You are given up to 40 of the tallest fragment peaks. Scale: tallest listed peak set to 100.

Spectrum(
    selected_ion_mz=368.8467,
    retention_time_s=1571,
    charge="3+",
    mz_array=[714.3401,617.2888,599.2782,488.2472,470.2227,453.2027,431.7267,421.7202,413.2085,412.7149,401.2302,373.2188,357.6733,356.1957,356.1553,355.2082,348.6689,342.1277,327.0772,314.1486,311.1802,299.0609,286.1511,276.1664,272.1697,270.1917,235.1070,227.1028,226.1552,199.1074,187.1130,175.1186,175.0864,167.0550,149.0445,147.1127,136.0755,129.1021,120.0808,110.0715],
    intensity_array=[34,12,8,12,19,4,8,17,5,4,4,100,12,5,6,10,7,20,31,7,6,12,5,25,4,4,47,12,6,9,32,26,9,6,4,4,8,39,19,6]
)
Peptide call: N(deam)FKPEDPTR
Estimated confidence: very high
Precursor error: -5.8 ppm | Matched intensity: 73% | Observed mass: 1103.518 Da | Order taken from the database: N1-F2
Peaks accounted for: 120.0808 Imm-F, 175.1186 y1+, 187.1130 y3++, 199.1074 int. PT, 226.1552 int. KP, 227.1028 int. PE, 235.1070 a2+, 276.1664 y2+, 342.1277 int. PED, 348.6689 y6-H2O++, 355.2082 y3-H2O+, 356.1957 y3-NH3+, 357.6733 y6++, 373.2188 y3+, 412.7149 y7-H2O++, 413.2085 y7-NH3++, 421.7202 y7++, 470.2227 int. KPED, 488.2472 b4+, 599.2782 b5-H2O+, 617.2888 b5+, 714.3401 y6+

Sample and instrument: The sample was sourced from Homo sapiens. Enzyme: trypsin. Peptides were fragmented with HCD.